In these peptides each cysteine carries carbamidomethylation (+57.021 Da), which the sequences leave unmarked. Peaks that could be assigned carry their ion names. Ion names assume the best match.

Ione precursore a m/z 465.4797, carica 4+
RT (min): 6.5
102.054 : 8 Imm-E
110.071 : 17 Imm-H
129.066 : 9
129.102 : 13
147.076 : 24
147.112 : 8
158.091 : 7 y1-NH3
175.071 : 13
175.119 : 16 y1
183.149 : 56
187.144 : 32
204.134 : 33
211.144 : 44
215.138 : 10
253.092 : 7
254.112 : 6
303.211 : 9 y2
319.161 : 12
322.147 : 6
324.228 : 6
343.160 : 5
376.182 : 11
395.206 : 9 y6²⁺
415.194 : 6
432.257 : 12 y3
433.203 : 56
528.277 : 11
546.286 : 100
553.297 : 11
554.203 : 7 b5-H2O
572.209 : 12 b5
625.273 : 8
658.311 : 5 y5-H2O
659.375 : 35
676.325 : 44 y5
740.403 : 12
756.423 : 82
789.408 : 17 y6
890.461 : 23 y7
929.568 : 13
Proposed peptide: TMHDSVNALTLEDEKR
Reliability: 90%
Matched intensity: 23%; Backbone bonds with an ion: 7 of 15; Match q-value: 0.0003; Precursor neutral mass: 1857.890 Da

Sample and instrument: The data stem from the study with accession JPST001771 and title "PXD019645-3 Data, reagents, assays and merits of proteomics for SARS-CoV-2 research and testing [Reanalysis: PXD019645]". Experimental condition: material: cells. Protease for the digest: trypsin. The instrument in this experiment was Orbitrap Fusion Lumos.